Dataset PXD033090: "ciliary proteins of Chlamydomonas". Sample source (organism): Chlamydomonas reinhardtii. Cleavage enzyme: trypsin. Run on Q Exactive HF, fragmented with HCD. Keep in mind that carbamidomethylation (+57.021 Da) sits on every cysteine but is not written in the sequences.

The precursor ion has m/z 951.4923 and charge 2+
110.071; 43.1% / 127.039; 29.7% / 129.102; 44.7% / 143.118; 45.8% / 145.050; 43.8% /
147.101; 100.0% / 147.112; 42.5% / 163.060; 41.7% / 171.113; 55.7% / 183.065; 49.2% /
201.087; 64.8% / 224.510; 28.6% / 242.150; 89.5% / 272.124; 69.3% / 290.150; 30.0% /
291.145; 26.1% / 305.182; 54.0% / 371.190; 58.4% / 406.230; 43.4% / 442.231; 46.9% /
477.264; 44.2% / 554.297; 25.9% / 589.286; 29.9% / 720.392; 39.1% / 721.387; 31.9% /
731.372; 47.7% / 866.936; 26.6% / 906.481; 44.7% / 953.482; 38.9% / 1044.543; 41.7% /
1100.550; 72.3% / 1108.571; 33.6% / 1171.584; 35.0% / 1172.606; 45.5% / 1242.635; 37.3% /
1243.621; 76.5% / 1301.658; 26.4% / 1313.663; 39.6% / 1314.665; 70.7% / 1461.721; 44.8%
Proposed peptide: AVAEAFAAAGHSVSGVATGTK, high
Intensity explained: 56%; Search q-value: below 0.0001; Protein match: adenylate kinase (CHLRE_06g249900v5, A8HYW3); Organism: Chlamydomonas reinhardtii; Order not fixed by the main ion series: A1-V2, G10-H11, S12-V13, S14-V16, G19-T20
Marked peaks:
110.071; 43.1% imm(H) / 127.039; 29.7% ? / 129.102; 44.7% y1-H2O+ / 143.118; 45.8% a2+ / 145.050; 43.8% ? /
147.101; 100.0% ? / 147.112; 42.5% y1+ / 163.060; 41.7% ? / 171.113; 55.7% b2+ / 183.065; 49.2% ? /
201.087; 64.8% int AE / 224.510; 28.6% ? / 242.150; 89.5% b3+ / 272.124; 69.3% int AEA / 290.150; 30.0% int AFA /
291.145; 26.1% ? / 305.182; 54.0% y3+ / 371.190; 58.4% b4+ / 406.230; 43.4% y4+ / 442.231; 46.9% b5+ /
477.264; 44.2% y5+ / 554.297; 25.9% ? / 589.286; 29.9% ? / 720.392; 39.1% y8+ / 721.387; 31.9% ? /
731.372; 47.7% b8+ / 866.936; 26.6% ? / 906.481; 44.7% y10+ / 953.482; 38.9% ? / 1044.543; 41.7% ? /
1100.550; 72.3% y12+ / 1108.571; 33.6% ? / 1171.584; 35.0% y13+ / 1172.606; 45.5% ? / 1242.635; 37.3% y14+ /
1243.621; 76.5% ? / 1301.658; 26.4% ? / 1313.663; 39.6% y15+ / 1314.665; 70.7% ? / 1461.721; 44.8% ?